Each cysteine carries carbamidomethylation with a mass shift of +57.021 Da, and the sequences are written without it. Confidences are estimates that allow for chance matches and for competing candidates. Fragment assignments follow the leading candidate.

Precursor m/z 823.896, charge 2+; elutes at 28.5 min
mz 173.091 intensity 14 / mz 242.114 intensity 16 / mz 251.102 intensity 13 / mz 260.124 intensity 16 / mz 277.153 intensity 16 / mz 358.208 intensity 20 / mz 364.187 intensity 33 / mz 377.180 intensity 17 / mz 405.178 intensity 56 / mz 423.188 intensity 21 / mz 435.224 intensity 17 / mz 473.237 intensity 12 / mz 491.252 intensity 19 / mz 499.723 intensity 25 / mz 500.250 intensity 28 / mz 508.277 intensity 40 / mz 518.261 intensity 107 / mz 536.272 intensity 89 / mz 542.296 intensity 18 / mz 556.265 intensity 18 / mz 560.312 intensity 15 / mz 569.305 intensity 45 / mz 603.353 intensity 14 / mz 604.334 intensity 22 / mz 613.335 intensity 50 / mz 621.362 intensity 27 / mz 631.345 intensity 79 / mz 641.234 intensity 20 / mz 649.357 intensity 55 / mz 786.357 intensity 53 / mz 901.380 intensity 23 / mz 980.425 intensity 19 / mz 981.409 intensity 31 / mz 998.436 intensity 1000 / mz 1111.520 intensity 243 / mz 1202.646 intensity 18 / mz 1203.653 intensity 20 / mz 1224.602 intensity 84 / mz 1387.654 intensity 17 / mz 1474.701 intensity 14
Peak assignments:
y3: 358.208
y5: 569.305
y7: 786.357
y8: 901.380
y9: 998.436
y9(2+): 499.723
y10: 1111.520
y10(2+): 556.265
y11: 1224.602
y12: 1387.654
y13: 1474.701
b2: 173.091
b3: 260.124
b4: 423.188
b5: 536.272
b6: 649.357
y9-18: 980.425
y9-17: 981.409
b3-18: 242.114
b4-18: 405.178
b5-18: 518.261
b6-18: 631.345
a5: 508.277
a6: 621.362
int. SY: 251.102
int. YL: 277.153
int. SYL: 364.187
int. ASYL: 435.224
int. PDGCPN: 641.234
Shortlist:
1. TASYLLPDGCPNPNK | 0.99
Modifications: only the fixed ones | Monoisotopic mass: 1645.7770 Da | Share of listed intensity explained: 90% | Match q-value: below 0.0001 | Protein: Peptidyl-prolyl cis-trans isomerase (cypB, A0A0D8FTG1) | Protein's organism: Ferrimicrobium acidiphilum | Precursor neutral mass: 1645.777 Da

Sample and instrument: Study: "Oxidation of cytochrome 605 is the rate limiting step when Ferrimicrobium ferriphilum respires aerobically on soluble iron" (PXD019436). organism=Ferrimicrobium acidiphilum DSM 19497. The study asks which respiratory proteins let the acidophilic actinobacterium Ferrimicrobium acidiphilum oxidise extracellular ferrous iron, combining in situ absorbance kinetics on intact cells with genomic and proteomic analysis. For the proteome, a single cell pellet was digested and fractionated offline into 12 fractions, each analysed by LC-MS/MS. Sample conditions: strain: DSM 19497; material: cells. Protein digestion was performed with trypsin. Setup: Orbitrap Fusion, HCD.